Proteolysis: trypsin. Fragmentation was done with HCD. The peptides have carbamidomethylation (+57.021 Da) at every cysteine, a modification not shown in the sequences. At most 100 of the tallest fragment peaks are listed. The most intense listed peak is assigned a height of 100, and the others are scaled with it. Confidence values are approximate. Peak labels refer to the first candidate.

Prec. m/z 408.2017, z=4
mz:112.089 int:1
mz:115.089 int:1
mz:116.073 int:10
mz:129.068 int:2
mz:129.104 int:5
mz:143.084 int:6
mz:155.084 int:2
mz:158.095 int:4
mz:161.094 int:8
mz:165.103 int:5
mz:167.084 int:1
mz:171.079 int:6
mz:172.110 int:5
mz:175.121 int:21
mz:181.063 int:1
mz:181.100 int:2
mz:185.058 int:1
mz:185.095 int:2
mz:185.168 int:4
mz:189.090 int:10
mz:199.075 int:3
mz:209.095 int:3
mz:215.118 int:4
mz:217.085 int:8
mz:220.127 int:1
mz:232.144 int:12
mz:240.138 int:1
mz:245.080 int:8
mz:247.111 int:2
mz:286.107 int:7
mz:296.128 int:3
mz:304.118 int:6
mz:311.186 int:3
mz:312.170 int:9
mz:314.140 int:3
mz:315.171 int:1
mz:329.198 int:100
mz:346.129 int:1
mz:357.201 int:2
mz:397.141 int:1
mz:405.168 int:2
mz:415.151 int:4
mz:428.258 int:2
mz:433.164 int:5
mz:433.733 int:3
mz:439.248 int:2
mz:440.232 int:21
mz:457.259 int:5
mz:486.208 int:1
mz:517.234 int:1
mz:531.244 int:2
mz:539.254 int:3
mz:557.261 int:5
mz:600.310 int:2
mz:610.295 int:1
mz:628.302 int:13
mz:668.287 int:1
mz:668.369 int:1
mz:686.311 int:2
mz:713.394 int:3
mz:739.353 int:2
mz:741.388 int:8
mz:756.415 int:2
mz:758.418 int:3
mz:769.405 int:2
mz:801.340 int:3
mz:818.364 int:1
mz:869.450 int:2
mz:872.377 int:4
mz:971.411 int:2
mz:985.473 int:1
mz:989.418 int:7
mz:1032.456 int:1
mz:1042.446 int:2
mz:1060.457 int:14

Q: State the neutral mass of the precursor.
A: The expression (m/z − 1.00728) × 4 evaluates to 1628.778 Da.

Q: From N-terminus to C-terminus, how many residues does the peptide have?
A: The peptide is 15 residues long.

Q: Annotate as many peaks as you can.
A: 175.121 is y1, 232.144 is y2, 329.198 is y3, 165.103 is y3 2+, 457.259 is y4, 756.415 is y7, 189.090 is b2, 304.118 is b3, 433.164 is b4, 989.418 is b9, 1060.457 is b10, 158.095 is y1-NH3, 215.118 is y2-NH3, 311.186 is y3-H2O, 312.170 is y3-NH3, 439.248 is y4-H2O, 440.232 is y4-NH3, 171.079 is b2-H2O, 286.107 is b3-H2O, 415.151 is b4-H2O, 971.411 is b9-H2O, 486.208 is b9-H2O 2+, 1042.446 is b10-H2O, 161.094 is a2, 405.168 is a4, 1032.456 is a10, 155.084 is internal-PG, 167.084 is internal-PS-H2O, 185.095 is internal-PS, 199.075 is internal-TD-H2O, 217.085 is internal-TD, 245.080 is internal-DE, 296.128 is internal-EPS-H2O, 314.140 is internal-EPS, 315.171 is internal-KDA, 346.129 is internal-TDE, 428.258 is internal-KDAL, 557.261 is internal-PSEKD, 628.302 is internal-PSEKDA, 112.089 is immonium R-NH3

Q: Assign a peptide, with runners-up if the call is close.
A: STDEPSEKDALQPGR (confidence 99%)

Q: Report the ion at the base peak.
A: Identity of m/z 329.198: y3 - the last 3 residues (PGR), charge 1+.

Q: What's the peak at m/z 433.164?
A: m/z 433.164 is due to b4, that is, the first 4 residues (STDE), charge 1+.